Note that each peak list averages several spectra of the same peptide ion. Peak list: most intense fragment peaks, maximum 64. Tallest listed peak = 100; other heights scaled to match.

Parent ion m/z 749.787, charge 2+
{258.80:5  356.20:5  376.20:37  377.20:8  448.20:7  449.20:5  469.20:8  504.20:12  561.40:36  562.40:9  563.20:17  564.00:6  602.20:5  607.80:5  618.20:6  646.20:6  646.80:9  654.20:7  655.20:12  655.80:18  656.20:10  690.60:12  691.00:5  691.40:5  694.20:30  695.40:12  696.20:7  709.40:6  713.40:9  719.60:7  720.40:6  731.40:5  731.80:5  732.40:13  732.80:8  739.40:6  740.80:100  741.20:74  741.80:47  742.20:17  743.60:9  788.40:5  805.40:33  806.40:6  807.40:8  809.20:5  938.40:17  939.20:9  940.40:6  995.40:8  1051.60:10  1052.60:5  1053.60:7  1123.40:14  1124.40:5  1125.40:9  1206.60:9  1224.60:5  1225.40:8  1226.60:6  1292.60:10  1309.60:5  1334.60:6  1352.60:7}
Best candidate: [+42.0106]-M[+15.9949]EEDMDEGQTQK (confident, 99%)
PTMs: acetylation on the N-terminus and oxidation on M1; Chemical formula: C57H91N15O28S2; Calculated mass: 1497.5599 Da; Intensity explained: 53%
Ion assignments:
mz,ion
740.80,parent-H2O 2+
376.20,y3
561.40,y5
805.40,y7
694.20,b5
563.20,b4
938.40,b7
1123.40,b9
690.60,y6
655.20,y11 2+
504.20,y4
1051.60,y9
1292.60,y11-NH3
562.40,y5 iso1
1206.60,b10-H2O
377.20,y3 iso1
995.40,b8
448.20,b3
1352.60,b11
806.40,y7 iso1
1334.60,b11-H2O
1224.60,b10
788.40,y7-NH3
1052.60,y9 iso1
1124.40,b9 iso1
809.20,b6
1309.60,y11

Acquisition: Sample species: Danio rerio. Which fragmentation method? CID. Fragments were measured at unit resolution, so match them within 0.5 m/z.